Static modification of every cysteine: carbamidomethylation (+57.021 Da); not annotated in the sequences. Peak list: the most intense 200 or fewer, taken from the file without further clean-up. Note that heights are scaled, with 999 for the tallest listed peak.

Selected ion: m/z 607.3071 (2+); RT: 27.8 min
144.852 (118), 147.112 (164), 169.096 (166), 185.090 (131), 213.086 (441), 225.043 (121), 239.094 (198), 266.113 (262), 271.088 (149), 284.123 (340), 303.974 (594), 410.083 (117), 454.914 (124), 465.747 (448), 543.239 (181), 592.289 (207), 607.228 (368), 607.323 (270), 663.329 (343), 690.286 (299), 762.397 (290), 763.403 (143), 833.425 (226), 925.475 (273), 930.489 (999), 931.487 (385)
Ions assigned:
  147.112 y1 +K
  592.289 y6
  663.329 y7 +A
  762.397 y8 +V
  930.489 y10 +PA
  465.747 y10^2
  213.086 b2 +DP
  284.123 b3 +A
  266.113 b3-H2O
  185.090 a2
  169.096 int PA
  763.403 y8 M+1
  931.487 y10 M+1
Candidate: DPAPAVAAASESK, 99%
Formula: C51H84N14O20 | Intensity explained: 59% | Bonds covered: 6 of 12 | Order taken from the database: D1-P2, P4-A5, A8-S12

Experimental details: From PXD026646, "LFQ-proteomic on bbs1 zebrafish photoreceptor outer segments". organism=Danio rerio. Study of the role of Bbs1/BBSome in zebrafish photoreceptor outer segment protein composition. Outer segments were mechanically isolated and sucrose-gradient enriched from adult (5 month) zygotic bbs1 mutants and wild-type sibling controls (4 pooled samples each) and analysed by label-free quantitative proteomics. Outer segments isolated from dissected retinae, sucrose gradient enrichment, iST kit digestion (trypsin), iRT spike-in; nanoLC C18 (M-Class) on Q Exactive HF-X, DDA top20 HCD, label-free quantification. Experimental condition: material: photoreceptor outer segments (retina); genotype: bbs1 knockout; time: adult, 5 months; extract: sucrose gradient enriched outer segments. Enzyme used for proteolysis: trypsin. Frag. method: HCD.